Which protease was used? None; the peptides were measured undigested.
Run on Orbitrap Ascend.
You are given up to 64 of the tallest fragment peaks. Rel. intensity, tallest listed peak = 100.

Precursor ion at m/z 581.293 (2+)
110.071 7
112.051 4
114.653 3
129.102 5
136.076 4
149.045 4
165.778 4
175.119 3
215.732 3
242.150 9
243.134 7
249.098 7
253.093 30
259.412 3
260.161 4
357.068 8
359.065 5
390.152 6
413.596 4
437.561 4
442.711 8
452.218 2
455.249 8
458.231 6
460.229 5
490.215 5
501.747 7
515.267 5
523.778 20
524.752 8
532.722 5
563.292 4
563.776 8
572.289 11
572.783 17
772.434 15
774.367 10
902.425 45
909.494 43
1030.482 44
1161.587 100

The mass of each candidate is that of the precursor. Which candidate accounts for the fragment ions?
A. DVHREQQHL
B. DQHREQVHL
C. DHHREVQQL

DHHREVQQL, option C. Matching the b and y ions to the spectrum gives 2 for A, 2 for B and 10 for C.

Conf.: almost certain
What each peak is: 110.071 (Imm-H), 242.150 (y2-H2O), 243.134 (y2-NH3), 253.093 (b2), 260.161 (y2), 390.152 (b3), 442.711 (b7-H2O++), 455.249 (y7++), 515.267 (y8-NH3++), 523.778 (y8++), 572.289 (p-H2O++), 572.783 (p-NH3++), 772.434 (y6), 774.367 (b6), 902.425 (b7), 909.494 (y7), 1030.482 (b8)